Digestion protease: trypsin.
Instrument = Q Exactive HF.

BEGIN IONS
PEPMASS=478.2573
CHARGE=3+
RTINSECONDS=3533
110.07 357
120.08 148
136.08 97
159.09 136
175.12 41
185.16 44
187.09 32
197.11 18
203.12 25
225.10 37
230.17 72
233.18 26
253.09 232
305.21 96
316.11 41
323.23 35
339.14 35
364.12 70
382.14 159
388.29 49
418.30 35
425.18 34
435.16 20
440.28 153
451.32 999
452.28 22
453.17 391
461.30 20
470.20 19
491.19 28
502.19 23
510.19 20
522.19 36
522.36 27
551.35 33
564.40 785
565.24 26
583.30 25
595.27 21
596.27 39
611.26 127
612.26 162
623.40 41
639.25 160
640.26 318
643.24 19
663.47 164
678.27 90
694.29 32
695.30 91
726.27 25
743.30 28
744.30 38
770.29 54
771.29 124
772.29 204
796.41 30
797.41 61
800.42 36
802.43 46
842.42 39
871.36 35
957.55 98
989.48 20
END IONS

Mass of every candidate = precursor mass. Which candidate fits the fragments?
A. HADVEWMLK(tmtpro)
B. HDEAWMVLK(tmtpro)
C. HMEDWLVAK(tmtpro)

B, which is HDEAWMVLK(tmtpro). The number of matched b and y ions is 2 for A, 8 for B and 2 for C.

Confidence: 0.99
Explained peaks:
immonium H	110.07
immonium W	159.09
b2	253.09
cleaved tag	305.21
int(DEA)	316.11
b3-H2O	364.12
b3	382.14
a4	425.18
b4-H2O	435.16
y1	451.32
b4	453.17
int(DEAW)	502.19
y2	564.40
a5	611.26
b5	639.25
y3	663.47
b6	770.29